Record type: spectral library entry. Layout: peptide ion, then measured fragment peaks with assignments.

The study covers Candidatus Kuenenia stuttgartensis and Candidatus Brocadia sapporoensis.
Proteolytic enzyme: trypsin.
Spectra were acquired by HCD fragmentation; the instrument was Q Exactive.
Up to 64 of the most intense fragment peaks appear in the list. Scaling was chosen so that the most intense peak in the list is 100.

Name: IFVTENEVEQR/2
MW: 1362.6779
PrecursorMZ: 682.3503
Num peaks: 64
101.108 6
102.056 9 immonium E
104.054 12
110.072 30
120.081 61 immonium F
129.103 90
130.087 27
136.077 6
147.113 36
158.092 4 y(1)-NH3
173.129 8 internal-VT-CO
175.120 18 y(1)
183.113 7 internal-VT-H2O
185.166 19
197.166 8
200.140 4
201.124 13 internal-VT
203.104 4 internal-TE-CO
213.160 5
218.151 7
219.150 14 internal-FV-CO
226.119 4
229.119 4 internal-EV
230.078 7
231.099 6 internal-TE
233.166 100 a(2)
242.187 5
244.094 4 internal-EN
245.078 5
246.182 10
247.146 5 internal-FV
253.095 5
261.161 80 b(2)
272.125 4
286.152 4 y(2)-NH3
303.179 24 y(2)
336.131 4
343.162 4 internal-NEV
359.121 7
360.228 9 b(3)
374.120 5
377.224 7
432.222 11 y(3)
451.158 5
506.268 4
531.290 14 y(4)
538.189 4
577.305 4
648.343 6
660.334 7 y(5)
757.344 5 y(6)-NH3
774.377 26 y(6)
856.443 5
885.412 4 y(7)-H2O
903.420 19 y(7)
960.439 4
985.490 8
986.481 8
987.462 5
1004.468 57 y(8)
1103.537 41 y(9)
1120.522 7
1234.617 4
1250.608 7 y(10)
Reliability: 99%

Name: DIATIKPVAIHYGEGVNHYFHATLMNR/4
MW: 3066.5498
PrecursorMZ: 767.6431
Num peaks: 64
120.081 5 immonium F
129.102 54
136.075 22 immonium Y
141.102 4
145.097 6 internal-AT-CO
156.102 6
169.133 6 internal-PV-CO
173.092 6 internal-AT
175.119 14 y(1)
183.112 5
187.144 9
197.128 9 internal-PV
201.123 100 a(2)
225.013 3
229.118 47 b(2)
242.186 8 internal-IK
244.092 3 internal-GEG
251.150 4 internal-IH
252.108 4 internal-NH
257.139 3 internal-FH-CO
268.165 30 internal-PVA
272.135 3 y(2)-NH3
273.134 7 internal-HY-CO
285.134 4 internal-FH
289.161 4 y(2)
300.155 19 b(3)
301.129 9 internal-HY
322.186 3 internal-AIH
325.223 3 internal-KPV
353.254 6
381.249 9 internal-PVAI
383.191 28 b(4)-H2O
396.260 7 internal-KPVA
401.202 16 b(4)
420.201 6 y(3)
421.718 3 y(7)^2
496.276 13 b(5)-H2O
509.344 20
518.308 6 internal-PVAIH
533.286 6 y(4)
580.344 3 b(11)^2
610.391 3
634.333 17 y(5)
645.313 3 y(10)^2
646.402 3
681.370 4 internal-PVAIHY
702.334 3 y(11)^2
705.370 30 y(6)
757.325 5
794.512 4
842.428 28 y(7)
873.410 8 y(15)^2
889.973 3 b(17)^2
909.538 5 b(9)
954.943 6 y(16)^2
955.444 8 y(16)^2+i
989.496 33 y(8)
1022.622 10 b(10)
1023.470 6 y(17)^2
1137.565 3
1152.560 14 y(9)
1213.592 3 y(21)^2
1289.620 4 y(10)
1403.664 4 y(11)
Reliability: 99%

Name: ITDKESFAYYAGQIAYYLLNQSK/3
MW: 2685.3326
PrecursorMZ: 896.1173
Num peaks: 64
120.081 8 immonium F
129.066 9 internal-AG
129.102 8 y(1)-H2O
136.075 100 immonium Y
146.092 3
147.112 4 y(1)
186.087 12 internal-GQ
187.143 5 a(2)
197.128 4 b(2)-H2O
207.112 14 internal-SF-CO
214.154 3
215.138 5 b(2)
234.144 8 y(2)
235.107 15 internal-SF
243.108 6 internal-NQ
244.128 4 internal-DK
249.159 4 internal-YL-CO
254.149 3
257.123 9 internal-AGQ
277.154 4 internal-YL
292.128 3 internal-YAG
299.138 9 internal-YY-CO
299.170 4 internal-GQI
306.144 3 internal-SFA
309.155 4
325.186 3
327.133 9 internal-YY
344.192 6 y(3)-H2O
345.176 11 y(3)-NH3
348.191 3 internal-IAY
353.148 3
362.202 6 y(3)
370.207 3 internal-AGQI
398.170 14 internal-AYY
420.186 5 internal-YAGQ
440.217 4 internal-YYL
458.259 3 b(4)
459.218 8 y(4)-NH3
476.245 28 y(4)
483.259 2
511.254 6 internal-IAYY
563.281 3
569.291 3 b(5)-H2O
572.302 4 y(5)-NH3
587.302 5 b(5)
589.329 18 y(5)
624.337 4
678.307 3
702.412 16 y(6)
726.344 3
779.355 3
821.401 4 b(7)
865.475 16 y(7)
892.438 14 b(8)
942.417 3
1028.538 16 y(8)
1037.492 3 b(9)-H2O
1055.501 21 b(9)
1099.575 23 y(9)
1212.659 7 y(10)
1218.565 4 b(10)
1397.739 3 y(12)
1468.776 3 y(13)
1474.680 2 b(13)
Reliability: 99%